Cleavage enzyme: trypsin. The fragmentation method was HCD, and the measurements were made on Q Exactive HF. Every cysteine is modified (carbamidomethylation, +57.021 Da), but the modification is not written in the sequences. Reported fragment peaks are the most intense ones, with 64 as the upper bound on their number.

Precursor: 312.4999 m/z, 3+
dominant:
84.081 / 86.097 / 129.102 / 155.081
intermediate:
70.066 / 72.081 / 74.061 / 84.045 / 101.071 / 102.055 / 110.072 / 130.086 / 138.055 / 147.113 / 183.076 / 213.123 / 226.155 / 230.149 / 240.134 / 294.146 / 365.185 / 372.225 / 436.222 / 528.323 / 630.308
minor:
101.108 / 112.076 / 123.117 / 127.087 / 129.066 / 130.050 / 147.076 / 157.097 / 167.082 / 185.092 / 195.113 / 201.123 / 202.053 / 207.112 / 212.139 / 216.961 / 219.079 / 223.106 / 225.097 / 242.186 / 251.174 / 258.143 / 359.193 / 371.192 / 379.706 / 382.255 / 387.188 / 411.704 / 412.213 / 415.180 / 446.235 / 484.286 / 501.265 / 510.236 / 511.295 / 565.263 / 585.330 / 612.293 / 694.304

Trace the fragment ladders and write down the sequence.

The 3+ precursor ion, m/z 312.4999, has neutral mass 934.478 Da.

Start at 19.018 (water plus a proton) and follow the y series from the C-terminus:
y1 147.113: +128.095 = K
y2 294.146: +147.033 = M(+15.99)
y3 365.185: +71.039 = A
y4 436.222: +71.037 = A
y5 565.263: +129.041 = E
y6 694.304: +129.041 = E
Gap between the last y ion and the whole peptide (MH+): 241.18 = a gap consistent with K + L/I

Putting the steps together: [241.18 Da]EEAAM(+15.99)K. This is not a full sequence.

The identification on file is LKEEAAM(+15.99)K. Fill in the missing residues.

LK accounts for the 241.18 gap (calc. 241.179).
The peptide's calculated mass is 934.479 Da.

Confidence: 0.99
Fragment ions:
- 86.097: imm. L/I
- 129.102: y1-H2O
- 84.081: imm. K-NH3
- 84.045: imm. E-H2O
- 147.113: y1
- 74.061: y1²⁺
- 130.086: y1-NH3
- 365.185: y3
- 102.055: imm. E
- 294.146: y2
- 230.149: y2-CH4SO
- 372.225: y4-CH4SO
- 630.308: y6-CH4SO
- 436.222: y4
- 501.265: y5-CH4SO
- 565.263: y5
- 101.108: imm. K
- 242.186: b2
- 694.304: y6
- 411.704: y7²⁺
- 387.188: int(KEE)
- 379.706: y7-CH4SO²⁺